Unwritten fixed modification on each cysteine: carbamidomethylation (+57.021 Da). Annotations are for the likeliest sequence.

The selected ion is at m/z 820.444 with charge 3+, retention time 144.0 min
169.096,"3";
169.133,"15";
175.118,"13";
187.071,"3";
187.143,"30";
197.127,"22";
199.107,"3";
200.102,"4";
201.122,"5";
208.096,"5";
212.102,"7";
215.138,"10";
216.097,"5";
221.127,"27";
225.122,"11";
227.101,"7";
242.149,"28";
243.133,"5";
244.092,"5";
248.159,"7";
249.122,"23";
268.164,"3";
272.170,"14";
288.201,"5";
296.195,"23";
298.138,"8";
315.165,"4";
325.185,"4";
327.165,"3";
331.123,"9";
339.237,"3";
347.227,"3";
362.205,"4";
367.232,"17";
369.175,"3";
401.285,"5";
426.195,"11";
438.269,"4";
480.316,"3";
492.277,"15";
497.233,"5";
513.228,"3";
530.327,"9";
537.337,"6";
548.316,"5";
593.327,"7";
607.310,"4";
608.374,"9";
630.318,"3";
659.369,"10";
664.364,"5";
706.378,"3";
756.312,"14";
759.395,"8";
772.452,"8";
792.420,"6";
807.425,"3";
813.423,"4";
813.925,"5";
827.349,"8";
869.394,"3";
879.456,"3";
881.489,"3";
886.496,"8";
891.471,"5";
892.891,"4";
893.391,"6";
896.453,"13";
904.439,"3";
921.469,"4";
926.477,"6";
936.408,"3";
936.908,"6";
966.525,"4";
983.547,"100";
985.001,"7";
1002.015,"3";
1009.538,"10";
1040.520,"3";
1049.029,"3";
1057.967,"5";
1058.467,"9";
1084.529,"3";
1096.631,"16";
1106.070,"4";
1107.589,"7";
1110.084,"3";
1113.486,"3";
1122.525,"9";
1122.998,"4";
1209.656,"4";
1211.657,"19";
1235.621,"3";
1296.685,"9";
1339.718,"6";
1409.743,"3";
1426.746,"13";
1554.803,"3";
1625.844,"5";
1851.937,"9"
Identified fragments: 175.118 y1, 288.201 y2, 401.285 y3, 530.327 y4, 659.369 y5, 772.452 y6, 886.496 y7, 983.547 y8, 492.277 y8++, 1096.631 y9, 1211.657 y10, 1339.718 y11, 1426.746 y12, 1554.803 y13, 1625.844 y14, 813.423 y14++, 1851.937 y16, 926.477 y16++, 242.149 b2, 438.269 b4, 537.337 b5, 608.374 b6, 966.525 y8-NH3, 225.122 b2-NH3, 268.164 internal VAP, 296.195 internal PVV, 298.138 internal APE, 325.185 internal QPV, 331.123 internal SQD, 367.232 internal PVVA, 369.175 internal APEA, 426.195 internal PEAQ, 513.228 internal PEAQS, 593.327 internal PVVAPE, 813.925 y14++ isotope
Candidate: LQPVVAPEAQSQDLPNLEELLR
Confidence in the match: 0.99
Modifications: none | Formula: C108H179N29O36 | Theoretical neutral mass: 2458.3068 Da | Cleavages seen: 18 of 21 | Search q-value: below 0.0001 | Protein: Protein phosphatase 1, regulatory subunit 13 like (ppp1r13l, A0A671XLK4) | Residues: 470-491 | Taxon: Sparus aurata | Observed mass: 2458.310 Da | Residues whose order the peaks leave open: L1-Q2, P3-V4, P7-E8
Apparently also in the isolation window: TFLEGEGVESISSIIHSSLAEPR/3 at m/z 820.09, with 249.122 b2, 272.170 y2, 362.205 b3, 759.395 y7, 896.453 y8, 1009.538 y9, 1209.656 y11, 1296.685 y12

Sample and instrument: The biological material was derived from Sparus aurata. Experimental condition: material: skin mucus; treatment: hypoxia. Digestion enzyme: trypsin. Source instrument: Q Exactive.